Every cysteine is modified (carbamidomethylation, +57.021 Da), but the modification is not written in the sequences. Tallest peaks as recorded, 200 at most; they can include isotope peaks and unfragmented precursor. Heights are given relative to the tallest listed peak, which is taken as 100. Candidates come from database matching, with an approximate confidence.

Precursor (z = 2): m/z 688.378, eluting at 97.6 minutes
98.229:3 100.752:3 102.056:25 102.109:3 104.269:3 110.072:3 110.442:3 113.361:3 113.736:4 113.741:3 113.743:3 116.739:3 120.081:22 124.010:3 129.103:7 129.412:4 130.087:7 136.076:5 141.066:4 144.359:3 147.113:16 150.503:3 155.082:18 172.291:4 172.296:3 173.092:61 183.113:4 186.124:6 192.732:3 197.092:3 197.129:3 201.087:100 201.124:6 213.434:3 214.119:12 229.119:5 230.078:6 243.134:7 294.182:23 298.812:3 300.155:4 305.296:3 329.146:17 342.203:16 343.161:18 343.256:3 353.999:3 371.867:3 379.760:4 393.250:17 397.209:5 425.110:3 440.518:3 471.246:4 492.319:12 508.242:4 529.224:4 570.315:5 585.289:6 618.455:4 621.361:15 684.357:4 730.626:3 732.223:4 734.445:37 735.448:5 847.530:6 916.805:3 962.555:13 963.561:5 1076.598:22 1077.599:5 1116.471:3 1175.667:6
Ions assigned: 147.113 y1 +K | 294.182 y2 +F | 393.250 y3 +V | 492.319 y4 +V | 621.361 y5 +E | 734.445 y6 +I | 847.530 y7 +I | 962.555 y8 +D | 1076.598 y9 +N | 1175.667 y10 +V | 201.087 b2 +AE | 300.155 b3 +V | 529.224 b5 +ND | 129.103 y1-H2O | 130.087 y1-NH3 | 173.092 a2 | 186.124 int. VN-CO | 201.124 int. EV-CO | 214.119 int. VN | 229.119 int. EV | 230.078 int. ND | 243.134 int. IE | 329.146 int. VND | 342.203 int. DII | 343.161 int. EVN | 471.246 int. DIIE | 102.056 imm E | 120.081 imm F | 735.448 y6 M+1 | 963.561 y8 M+1 | 1077.599 y9 M+1
Putative peptide: AEVNDIIEVVFK
Estimated probability: 0.99
Mods: none
Formula: C63H102N14O20
Cleavages seen: 10 of 11
Order not shown by the fragments: A1-E2

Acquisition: Proteins were proteolysed with trypsin. Instrument: Q Exactive.